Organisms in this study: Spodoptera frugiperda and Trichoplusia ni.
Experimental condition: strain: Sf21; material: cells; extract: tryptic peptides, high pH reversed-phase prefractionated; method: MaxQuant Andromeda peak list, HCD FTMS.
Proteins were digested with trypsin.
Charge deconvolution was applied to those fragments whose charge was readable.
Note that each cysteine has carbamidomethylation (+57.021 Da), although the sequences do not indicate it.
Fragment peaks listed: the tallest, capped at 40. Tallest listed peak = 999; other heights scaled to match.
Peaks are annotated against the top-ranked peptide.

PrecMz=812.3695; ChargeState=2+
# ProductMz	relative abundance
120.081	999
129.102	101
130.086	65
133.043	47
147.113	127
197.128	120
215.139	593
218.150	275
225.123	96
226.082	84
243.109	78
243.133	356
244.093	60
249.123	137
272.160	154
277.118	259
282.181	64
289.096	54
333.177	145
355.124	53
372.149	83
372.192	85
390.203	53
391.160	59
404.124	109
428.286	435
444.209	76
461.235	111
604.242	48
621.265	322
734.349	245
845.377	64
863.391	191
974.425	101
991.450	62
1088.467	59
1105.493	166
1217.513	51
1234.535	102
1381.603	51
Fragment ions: {"147.113": "y1 +K", "218.150": "y2 +A", "333.177": "y3 +D", "461.235": "y4 +Q", "621.265": "y5 +C", "734.349": "y6 +L", "863.391": "y7 +E", "991.450": "y8 +Q", "1105.493": "y9 +N", "1234.535": "y10 +E", "1381.603": "y11 +F", "243.133": "b2 +EL", "390.203": "b3 +F", "129.102": "y1-H2O", "130.086": "y1-NH3", "444.209": "y4-NH3", "604.242": "y5-NH3", "845.377": "y7-H2O", "974.425": "y8-NH3", "1088.467": "y9-NH3", "1217.513": "y10-NH3", "225.123": "b2-H2O", "372.192": "b3-H2O", "215.139": "a2", "226.082": "int EN-H2O", "243.109": "int NQ", "244.093": "int EN", "249.123": "int FE-CO", "277.118": "int FE", "289.096": "int CQ", "372.149": "int ENQ", "391.160": "int FEN", "404.124": "int CQD", "120.081": "immonium F", "133.043": "immonium C(cam)"}
Proposed sequence: ELFENQELCQDAK
Posterior probability: 50%
Close rivals: ELFENQEICQDAK [45%]
Leucine and isoleucine cannot be told apart here.